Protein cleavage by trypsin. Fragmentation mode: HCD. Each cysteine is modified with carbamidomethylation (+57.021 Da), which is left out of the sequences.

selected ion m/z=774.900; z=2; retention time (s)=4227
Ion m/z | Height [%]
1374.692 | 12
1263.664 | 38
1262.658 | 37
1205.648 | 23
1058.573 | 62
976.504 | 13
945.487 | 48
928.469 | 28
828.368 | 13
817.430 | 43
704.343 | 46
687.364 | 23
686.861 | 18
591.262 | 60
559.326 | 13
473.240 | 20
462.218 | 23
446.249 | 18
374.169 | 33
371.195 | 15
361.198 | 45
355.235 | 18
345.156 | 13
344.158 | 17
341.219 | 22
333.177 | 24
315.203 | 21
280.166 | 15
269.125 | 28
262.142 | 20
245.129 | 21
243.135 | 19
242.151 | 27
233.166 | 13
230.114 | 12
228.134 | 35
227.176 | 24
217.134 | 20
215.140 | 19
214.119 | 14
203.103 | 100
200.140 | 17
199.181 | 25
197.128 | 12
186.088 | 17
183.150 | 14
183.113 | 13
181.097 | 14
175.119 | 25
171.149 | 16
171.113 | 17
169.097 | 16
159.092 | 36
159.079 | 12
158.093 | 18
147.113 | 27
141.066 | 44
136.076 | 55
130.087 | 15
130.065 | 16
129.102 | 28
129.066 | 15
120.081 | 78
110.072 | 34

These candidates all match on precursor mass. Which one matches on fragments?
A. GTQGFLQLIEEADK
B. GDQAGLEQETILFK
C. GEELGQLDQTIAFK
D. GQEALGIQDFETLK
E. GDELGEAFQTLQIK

GTQGFLQLIEEADK, labeled A. Compare the matched b and y ions: 14 for A, 1 for B, 1 for C, 2 for D and 1 for E.

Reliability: 0.99
Marked peaks: y1 = 147.113; y2 = 262.142; y3 = 333.177; y4 = 462.218; y5 = 591.262; y6 = 704.343; y7 = 817.430; y8 = 945.487; y8^2+ = 473.240; y9 = 1058.573; y10 = 1205.648; y11 = 1262.658; b2 = 159.079; b4 = 344.158; y1-18 = 129.102; y1-17 = 130.087; y8-17 = 928.469; y12-18^2+ = 686.861; y12-17^2+ = 687.364; b2-18 = 141.066; b3-18 = 269.125; internal-QG-28 = 158.093; internal-QG = 186.088; internal-LI-28 = 199.181; internal-IE-28 = 215.140; internal-LI = 227.176; internal-TQ = 230.114; internal-LQ = 242.151; internal-IE = 243.135; internal-LQL = 355.235; imm(F) = 120.081; y11 13C = 1263.664